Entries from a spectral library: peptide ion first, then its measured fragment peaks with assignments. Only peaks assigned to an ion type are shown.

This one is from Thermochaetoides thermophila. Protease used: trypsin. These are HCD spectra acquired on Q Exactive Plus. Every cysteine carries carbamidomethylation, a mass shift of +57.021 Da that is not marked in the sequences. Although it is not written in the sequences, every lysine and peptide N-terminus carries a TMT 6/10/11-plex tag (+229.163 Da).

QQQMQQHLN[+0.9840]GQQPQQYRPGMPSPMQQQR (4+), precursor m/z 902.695
(101.071,12) (imm(Q))
(110.071,55) (imm(H))
(175.119,21) (y1)
(223.155,7) (int HL-CO)
(230.171,19) (cleaved tag)
(251.150,8) (int HL)
(257.124,8) (int QQ)
(358.229,7) (b1)
(486.287,13) (b2)
(561.273,9) (b7-NH3(2+))
(569.785,35) (b7(2+))
(614.344,34) (b3)
(626.326,14) (b8(2+))
(683.840,20) (b9(2+))
(745.388,38) (b4)
(776.380,8) (b11(2+))
(787.390,10) (y6)
(845.452,8) (a5)
(869.750,9) (y22(3+))
(873.447,52) (b5)
(956.456,7) (y16-NH3(2+))
(956.951,10) (y16-NH3(2+) isotope)
(964.964,33) (y16(2+))
(971.477,14) (y8)
(973.503,9) (a6)
(1001.505,65) (b6)
(1020.483,8) (y17-NH3(2+))
(1028.998,11) (y17(2+))
(1113.019,12) (y19-NH3(2+))
(1121.535,100) (y19(2+))
(1170.537,23) (y20-NH3(2+))
(1179.049,87) (y20(2+))
(1227.078,8) (y21-NH3(2+))
(1235.593,35) (y21(2+))
(1256.585,16) (y11)
(1304.119,8) (y22(2+))
Confidence: 99%

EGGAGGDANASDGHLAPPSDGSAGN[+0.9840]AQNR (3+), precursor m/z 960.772
(110.071,49) (imm(H))
(167.093,9) (int GH-CO)
(175.118,6) (y1)
(195.087,4) (int GH)
(230.170,8) (cleaved tag)
(251.150,4) (int HL)
(289.161,4) (y2)
(359.212,6) (b1)
(488.258,20) (y4)
(544.292,6) (b4)
(587.758,6) (y12(2+))
(636.285,38) (y13(2+))
(658.336,4) (b6)
(660.308,4) (y6)
(704.307,7) (b14-H2O(2+))
(713.314,68) (b14(2+))
(731.343,5) (y7)
(760.850,4) (b15-H2O(2+))
(769.855,26) (b15(2+))
(773.364,28) (b7)
(796.371,4) (b16-H2O(2+))
(796.867,5) (y16(2+))
(805.375,18) (b16(2+))
(844.401,12) (b8)
(875.397,37) (y9)
(958.442,12) (b9)
(990.423,4) (y10)
(1029.478,16) (b10)
(1077.451,9) (y11)
(1116.508,10) (b11)
(1174.509,21) (y12)
(1213.523,4) (b12-H2O)
(1231.540,29) (b12)
(1253.553,9) (y13-H2O)
(1254.538,11) (y13-NH3)
(1270.555,4) (b13-H2O)
(1271.561,100) (y13)
(1288.560,57) (b13)
(1342.599,33) (y14)
(1425.622,6) (b14)
(1455.676,9) (y15)
Confidence: 95%

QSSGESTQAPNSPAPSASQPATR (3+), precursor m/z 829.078
(101.071,6) (imm(Q))
(141.102,5) (int AP-CO)
(157.097,4) (int SP-CO)
(167.082,5) (int SP-H2O)
(169.097,8) (int AP)
(175.119,6) (y1)
(184.109,5) (int PN-CO)
(185.092,7) (int SP)
(202.082,4) (int NS)
(212.103,26) (int PN)
(230.113,5) (int TQ)
(230.170,7) (cleaved tag)
(238.118,10) (int SPA-H2O)
(256.129,7) (int SPA)
(281.125,9) (int PNS-H2O)
(299.135,31) (int PNS)
(358.229,8) (b1)
(370.172,6) (int APNS)
(427.230,6) (y4-NH3)
(444.256,29) (y4)
(457.738,25) (y9(2+))
(467.225,7) (int PNSPA)
(471.220,5) (int PSASQ)
(532.292,10) (b3)
(572.315,4) (y5)
(589.316,11) (b4)
(659.348,13) (y6)
(690.845,5) (y14(2+))
(718.358,40) (b5)
(730.386,14) (y7)
(787.380,10) (b6-H2O)
(805.390,21) (b6)
(817.417,20) (y8)
(878.444,5) (a7)
(888.426,13) (b7-H2O)
(896.457,4) (y9-H2O)
(897.450,6) (y9-NH3)
(906.438,23) (b7)
(914.470,100) (y9)
(985.505,18) (y10)
(1006.503,14) (a8)
(1016.487,8) (b8-H2O)
(1034.496,61) (b8)
(1077.538,11) (a9)
(1082.559,89) (y11)
(1088.514,4) (b9-NH3)
(1105.533,67) (b9)
(1169.593,18) (y12)
(1283.633,10) (y13)
(1363.661,8) (y14-NH3)
(1380.686,37) (y14)
(1403.661,4) (b12)
Confidence: 99%